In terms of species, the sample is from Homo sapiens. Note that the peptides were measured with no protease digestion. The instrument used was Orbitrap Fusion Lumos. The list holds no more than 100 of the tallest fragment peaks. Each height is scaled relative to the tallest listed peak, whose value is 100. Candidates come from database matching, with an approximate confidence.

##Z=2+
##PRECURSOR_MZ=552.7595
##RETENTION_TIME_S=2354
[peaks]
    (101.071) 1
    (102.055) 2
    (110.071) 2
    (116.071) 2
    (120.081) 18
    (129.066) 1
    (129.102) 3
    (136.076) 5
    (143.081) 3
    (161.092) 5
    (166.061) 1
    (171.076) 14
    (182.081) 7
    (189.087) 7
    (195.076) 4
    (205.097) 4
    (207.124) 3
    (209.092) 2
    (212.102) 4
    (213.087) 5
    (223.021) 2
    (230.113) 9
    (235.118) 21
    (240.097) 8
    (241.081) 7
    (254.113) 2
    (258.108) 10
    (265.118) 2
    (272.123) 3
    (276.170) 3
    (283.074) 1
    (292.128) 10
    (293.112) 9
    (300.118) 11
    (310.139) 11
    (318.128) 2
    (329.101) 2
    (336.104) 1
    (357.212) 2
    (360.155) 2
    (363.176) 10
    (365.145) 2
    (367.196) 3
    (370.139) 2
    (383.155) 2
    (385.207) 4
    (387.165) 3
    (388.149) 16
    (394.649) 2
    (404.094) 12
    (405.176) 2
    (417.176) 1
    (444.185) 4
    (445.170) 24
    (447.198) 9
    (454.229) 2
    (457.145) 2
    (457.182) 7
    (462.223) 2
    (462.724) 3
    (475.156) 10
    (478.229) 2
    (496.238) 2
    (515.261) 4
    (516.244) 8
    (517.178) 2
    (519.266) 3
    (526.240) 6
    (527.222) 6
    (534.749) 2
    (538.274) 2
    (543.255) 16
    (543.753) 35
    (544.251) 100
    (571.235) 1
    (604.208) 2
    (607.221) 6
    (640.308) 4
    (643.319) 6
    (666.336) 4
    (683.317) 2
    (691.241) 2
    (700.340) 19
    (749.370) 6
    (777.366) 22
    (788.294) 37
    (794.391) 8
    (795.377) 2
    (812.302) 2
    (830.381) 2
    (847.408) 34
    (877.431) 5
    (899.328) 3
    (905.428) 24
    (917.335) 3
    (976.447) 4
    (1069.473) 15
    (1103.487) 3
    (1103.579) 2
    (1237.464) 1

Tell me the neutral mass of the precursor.
Take the m/z, subtract 1.00728, multiply what remains by 2, and you get 1103.504 Da.

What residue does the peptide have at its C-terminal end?
Tyrosine [Y].

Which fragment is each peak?
y4	544.251
p-H2O++	543.753
y7	847.408
b8-H2O	905.428
b4-NH3	445.170
b7-H2O	777.366
int(PH)	235.118
y6	700.340
imm F	120.081
b3-NH3	388.149
b5-H2O	543.255
y2	310.139
int(PHQ)	363.176
b2	258.108
y2-H2O	292.128
y2-NH3	293.112
y3	447.198
a2	230.113
b2-H2O	240.097
y1	182.081
b2-NH3	241.081
y4-H2O	526.240
y4-NH3	527.222
y5	643.319
imm Y	136.076
y8	976.447
b6-H2O	640.308
b4-H2O	444.185
int(FG)	205.097
b3-H2O	387.165
int(PH-CO)	207.124
imm E	102.055
b3	405.176
b7	795.377
b8++	462.223
y6-NH3	683.317
y7-NH3	830.381
imm H	110.071
a1	101.071

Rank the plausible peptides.
QEFGVPHQY
Confidence in the match: 99%

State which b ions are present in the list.
b2, b3, b7 and b8.

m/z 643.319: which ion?
m/z 643.319 = y5; the last 5 residues (VPHQY), charge 1+.

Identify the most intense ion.
It is y4 at m/z 544.251: the last 4 residues (PHQY), charge 1+.